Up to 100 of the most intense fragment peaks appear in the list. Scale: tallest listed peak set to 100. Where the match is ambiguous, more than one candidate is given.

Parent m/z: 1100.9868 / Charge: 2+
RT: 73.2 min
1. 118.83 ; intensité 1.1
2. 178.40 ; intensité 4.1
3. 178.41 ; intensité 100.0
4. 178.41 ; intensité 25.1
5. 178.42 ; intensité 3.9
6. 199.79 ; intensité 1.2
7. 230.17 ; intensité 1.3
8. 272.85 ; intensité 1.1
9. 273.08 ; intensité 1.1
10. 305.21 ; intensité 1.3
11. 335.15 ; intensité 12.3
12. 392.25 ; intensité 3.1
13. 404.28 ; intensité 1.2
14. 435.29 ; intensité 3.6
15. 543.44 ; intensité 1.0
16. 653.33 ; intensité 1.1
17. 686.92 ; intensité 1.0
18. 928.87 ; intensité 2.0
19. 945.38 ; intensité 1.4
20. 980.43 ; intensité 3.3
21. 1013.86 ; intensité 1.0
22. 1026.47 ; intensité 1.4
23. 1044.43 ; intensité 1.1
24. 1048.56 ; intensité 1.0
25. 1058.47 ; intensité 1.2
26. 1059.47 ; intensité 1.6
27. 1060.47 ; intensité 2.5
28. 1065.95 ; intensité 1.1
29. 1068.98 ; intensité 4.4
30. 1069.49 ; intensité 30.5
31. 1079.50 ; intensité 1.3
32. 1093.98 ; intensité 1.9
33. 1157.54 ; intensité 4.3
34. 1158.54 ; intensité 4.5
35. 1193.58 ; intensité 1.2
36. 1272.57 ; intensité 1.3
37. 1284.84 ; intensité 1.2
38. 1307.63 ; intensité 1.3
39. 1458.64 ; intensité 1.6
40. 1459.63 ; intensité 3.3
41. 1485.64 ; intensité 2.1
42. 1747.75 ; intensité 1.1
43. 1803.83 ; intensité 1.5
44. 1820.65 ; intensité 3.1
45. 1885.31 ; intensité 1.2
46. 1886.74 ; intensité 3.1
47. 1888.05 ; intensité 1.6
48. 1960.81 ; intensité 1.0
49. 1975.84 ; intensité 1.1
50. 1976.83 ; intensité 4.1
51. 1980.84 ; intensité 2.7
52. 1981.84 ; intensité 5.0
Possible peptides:
1) (tmtpro)-SC(cam)TM(ox)EDVLNFFSDC(cam)R, probability 0.90
PTMs: a TMTpro tag on the N-terminus, carbamidomethylation on C2, oxidation on M4 and carbamidomethylation on C14; Molecular formula: C85[13C]7H142N22[15N]2O32S3; Bonds covered: 7 of 14; Species: Homo sapiens; Cleavage: one end was not made by the enzyme; Residues the ladder does not order: C2-T3, M4-E5, N9-D13, C14-R15
Peak annotations:
m/z 335.15: y2
m/z 945.38: y7
m/z 1058.47: y8
m/z 1157.54: y9
m/z 1272.57: y10
m/z 392.25: b1
m/z 653.33: b3
m/z 1044.43: b6
m/z 980.43: b6-CH4SO
m/z 1079.50: b7-CH4SO
m/z 1068.98: parent-CH4SO++
m/z 305.21: intact tag
m/z 1158.54: y9 M+1

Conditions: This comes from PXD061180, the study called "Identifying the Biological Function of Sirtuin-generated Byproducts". The biological material was derived from Homo sapiens. Sample details: strain: HCT116; material: cell lysate; extract: soluble fraction after 48-58 °C heat gradient; multiplexed treatments: water control, O-acetyl-ADP-ribose, ADP-ribose, nicotinamide, NAD, AMP (1 mM each). The digest was prepared with trypsin. These are HCD spectra acquired on Orbitrap Fusion Lumos.